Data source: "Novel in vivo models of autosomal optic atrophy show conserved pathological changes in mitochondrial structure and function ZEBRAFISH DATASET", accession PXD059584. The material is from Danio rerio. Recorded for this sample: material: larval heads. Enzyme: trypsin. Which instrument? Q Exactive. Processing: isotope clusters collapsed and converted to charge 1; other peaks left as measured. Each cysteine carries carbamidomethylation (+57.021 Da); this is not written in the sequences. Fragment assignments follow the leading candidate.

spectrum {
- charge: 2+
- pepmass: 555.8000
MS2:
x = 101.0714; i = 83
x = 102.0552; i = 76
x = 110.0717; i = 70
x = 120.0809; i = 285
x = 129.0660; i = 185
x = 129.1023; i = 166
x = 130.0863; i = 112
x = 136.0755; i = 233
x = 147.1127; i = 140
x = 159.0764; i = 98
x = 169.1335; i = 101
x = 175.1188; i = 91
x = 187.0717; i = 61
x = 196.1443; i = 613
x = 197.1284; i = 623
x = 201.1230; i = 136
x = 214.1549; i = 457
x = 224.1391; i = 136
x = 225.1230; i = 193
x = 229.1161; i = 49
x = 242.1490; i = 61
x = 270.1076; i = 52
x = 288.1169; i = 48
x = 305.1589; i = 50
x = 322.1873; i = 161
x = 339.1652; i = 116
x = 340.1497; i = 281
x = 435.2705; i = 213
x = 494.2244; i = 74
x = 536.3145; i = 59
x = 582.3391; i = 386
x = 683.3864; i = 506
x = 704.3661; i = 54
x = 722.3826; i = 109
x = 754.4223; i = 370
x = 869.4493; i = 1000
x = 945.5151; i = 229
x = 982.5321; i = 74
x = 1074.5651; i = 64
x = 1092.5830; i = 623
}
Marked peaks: 869.45: y7, 683.39: y5, 214.15: a2, 582.34: y4, 754.42: y6, 120.08: imm(F), 340.15: b3-NH3, 945.52: b8, 435.27: y3, 225.12: b2-NH3, 322.19: y2, 201.12: internal-ID-CO, 224.14: b2-H2O, 339.17: b3-H2O, 159.08: internal-DA-CO, 101.07: a1, 982.53: y8, 187.07: internal-DA, 242.15: b2, 270.11: internal-DAT-H2O, 305.16: y2-NH3, 229.12: internal-ID, 288.12: internal-DAT
Candidate sequences:
#1 QIDATFIRF (very high, 99%)
Mods: none
Molecular formula: C52H79N13O14
Calculated monoisotopic mass: 1109.5869 Da
Intensity explained: 60%
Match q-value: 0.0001
Source protein: Protein phosphatase 1 regulatory subunit 7 (ppp1r7, Q32PL1)
Taxon: Danio rerio
Measured neutral mass: 1109.585 Da